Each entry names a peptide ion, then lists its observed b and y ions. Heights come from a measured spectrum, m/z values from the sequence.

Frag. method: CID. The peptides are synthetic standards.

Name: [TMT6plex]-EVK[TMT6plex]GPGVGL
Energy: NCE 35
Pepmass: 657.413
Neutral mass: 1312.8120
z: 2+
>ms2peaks
[359.213,27] "b1"
[436.784,24] "b4(2+)"
[442.266,7] "y5"
[458.281,14] "b2"
[485.310,7] "b5(2+)"
[499.287,13] "y6"
[513.821,99] "b6(2+)"
[563.355,100] "b7(2+)"
[591.866,83] "b8(2+)"
[815.539,20] "b3"
[856.545,24] "y7"
[872.561,16] "b4"
[955.614,23] "y8"
[969.613,3] "b5"
[1026.635,3] "b6"

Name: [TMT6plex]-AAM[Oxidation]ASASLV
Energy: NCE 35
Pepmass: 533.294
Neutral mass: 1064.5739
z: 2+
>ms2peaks
[231.170,17] "y2"
[318.202,17] "y3"
[476.271,33] "y5"
[519.280,17] "b3"
[748.386,50] "b6"
[835.418,100] "b7"

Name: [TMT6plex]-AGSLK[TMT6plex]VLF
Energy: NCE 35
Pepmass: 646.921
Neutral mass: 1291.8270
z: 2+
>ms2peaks
[301.207,7] "b1"
[358.229,3] "b2"
[445.261,7] "b3"
[458.305,51] "b5(2+)"
[507.839,100] "b6(2+)"
[558.345,5] "b4"
[564.381,95] "b7(2+)"
[735.497,7] "y4"
[848.581,4] "y5"
[915.603,2] "b5"
[935.613,3] "y6"
[992.634,16] "y7"
[1014.671,1] "b6"

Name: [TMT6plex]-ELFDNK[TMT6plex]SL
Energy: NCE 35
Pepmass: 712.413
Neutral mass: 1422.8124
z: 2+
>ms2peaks
[359.213,24] "b1"
[472.297,19] "b2"
[533.311,1] "y7(2+)"
[576.392,7] "y3"
[603.350,40] "b6(2+)"
[619.365,12] "b3"
[646.866,43] "b7(2+)"
[690.435,100] "y4"
[734.392,83] "b4"
[805.462,14] "y5"
[848.435,4] "b5"
[952.530,22] "y6"
[1065.614,21] "y7"

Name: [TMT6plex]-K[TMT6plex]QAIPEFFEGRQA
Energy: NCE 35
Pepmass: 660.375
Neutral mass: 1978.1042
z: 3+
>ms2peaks
[280.643,6] "y5(2+)"
[294.218,8] "b1(2+)"
[358.247,24] "b2(2+)"
[374.215,3] "y3"
[393.766,81] "b3(2+)"
[427.711,1] "y7(2+)"
[431.236,23] "y4"
[450.308,100] "b4(2+)"
[498.834,2] "b5(2+)"
[540.759,13] "y9(2+)"
[560.279,7] "y5"
[563.355,29] "b6(2+)"
[587.428,20] "b1"
[597.301,1] "y10(2+)"
[632.820,2] "y11(2+)"
[636.889,44] "b7(2+)"
[696.849,3] "y12(2+)"
[707.347,11] "y6"
[710.424,14] "b8(2+)"
[715.487,4] "b2"
[774.945,37] "b9(2+)"
[786.524,11] "b3"
[803.456,3] "b10(2+)"
[854.416,23] "y7"
[881.506,2] "b11(2+)"
[899.608,28] "b4"
[983.458,5] "y8"
[1080.511,79] "y9"
[1125.703,1] "b6"
[1193.595,4] "y10"
[1264.632,1] "y11"
[1392.691,1] "y12"

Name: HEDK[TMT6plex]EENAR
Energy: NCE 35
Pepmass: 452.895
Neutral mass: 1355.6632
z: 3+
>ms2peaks
[175.119,3] "y1"
[267.109,17] "b2"
[360.199,10] "y3"
[370.200,5] "b4(2+)"
[382.136,4] "b3"
[434.722,24] "b5(2+)"
[488.275,33] "y6(2+)"
[489.242,18] "y4"
[499.243,11] "b6(2+)"
[545.788,100] "y7(2+)"
[556.265,4] "b7(2+)"
[591.783,5] "b8(2+)"
[610.309,70] "y8(2+)"
[618.284,6] "y5"

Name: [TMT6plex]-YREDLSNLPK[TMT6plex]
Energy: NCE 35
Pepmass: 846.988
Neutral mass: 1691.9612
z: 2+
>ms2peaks
[376.276,12] "y1"
[393.234,2] "b1"
[473.328,61] "y2"
[549.335,6] "b2"
[554.285,4] "b7(2+)"
[586.413,7] "y3"
[610.827,3] "b8(2+)"
[650.875,4] "y9(2+)"
[659.354,7] "b9(2+)"
[678.377,6] "b3"
[700.456,7] "y4"
[787.488,11] "y5"
[793.404,100] "b4"
[900.572,58] "y6"
[906.488,7] "b5"
[993.520,3] "b6"
[1015.599,9] "y7"
[1107.563,18] "b7"
[1144.641,6] "y8"
[1220.647,45] "b8"
[1300.742,1] "y9"
[1317.700,5] "b9"